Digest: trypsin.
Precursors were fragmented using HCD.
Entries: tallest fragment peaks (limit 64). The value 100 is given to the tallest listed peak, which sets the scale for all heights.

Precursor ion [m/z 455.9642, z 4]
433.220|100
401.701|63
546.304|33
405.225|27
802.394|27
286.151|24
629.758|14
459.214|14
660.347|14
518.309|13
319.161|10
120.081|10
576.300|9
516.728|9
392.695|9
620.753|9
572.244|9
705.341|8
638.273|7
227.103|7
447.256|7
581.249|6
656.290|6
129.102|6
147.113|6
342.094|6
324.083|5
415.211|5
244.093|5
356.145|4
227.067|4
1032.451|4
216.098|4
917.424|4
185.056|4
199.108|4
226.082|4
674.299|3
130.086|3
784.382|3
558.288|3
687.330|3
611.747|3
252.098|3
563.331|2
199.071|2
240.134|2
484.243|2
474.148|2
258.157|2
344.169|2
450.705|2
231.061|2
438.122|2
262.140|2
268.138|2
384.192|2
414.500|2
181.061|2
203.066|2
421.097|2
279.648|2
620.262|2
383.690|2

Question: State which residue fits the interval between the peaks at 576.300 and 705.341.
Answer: The spacing of 129.041 matches glutamate (E), whose residue mass is 129.043.

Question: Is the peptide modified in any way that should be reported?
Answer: None.

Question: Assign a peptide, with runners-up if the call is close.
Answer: REFLNEDDPEEKGDK, 0.99

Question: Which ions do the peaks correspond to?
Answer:
147.11,y1
262.14,y2
319.16,y3
447.26,y4
576.30,y5
705.34,y6
802.39,y7
401.70,y7^2
268.14,y7^3
917.42,y8
459.21,y8^2
1032.45,y9
516.73,y9^2
581.25,y10^2
638.27,y11^2
286.15,b2
433.22,b3
546.30,b4
660.35,b5
129.10,y1-H2O
130.09,y1-NH3
558.29,y5-H2O
279.65,y5-H2O^2
687.33,y6-H2O
344.17,y6-H2O^2
784.38,y7-H2O
392.70,y7-H2O^2
450.71,y8-NH3^2
572.24,y10-H2O^2
629.76,y11-NH3^2
415.21,b3-H2O
258.16,a2
405.23,a3
518.31,a4
199.11,internal PE-CO
203.07,internal DD-CO
216.10,internal NE-CO
226.08,internal NE-H2O
227.10,internal PE
231.06,internal DD
244.09,internal NE
356.15,internal PEE
474.15,internal NEDD
484.24,internal PEEK
656.29,internal PEEKGD
120.08,Imm-F

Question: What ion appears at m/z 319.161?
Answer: The annotation at m/z 319.161 is y3, which stands for the last 3 residues (GDK), charge 1+.

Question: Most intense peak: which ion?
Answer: mz=433.220; ion=b3; description=the first 3 residues (REF), charge 1+

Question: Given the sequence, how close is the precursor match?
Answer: The error is +2.9 ppm, given a calculated m/z of 455.9629.

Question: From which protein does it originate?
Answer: Cyclin-dependent kinase 19 (CDK19, Q9BWU1), residues 356 to 370.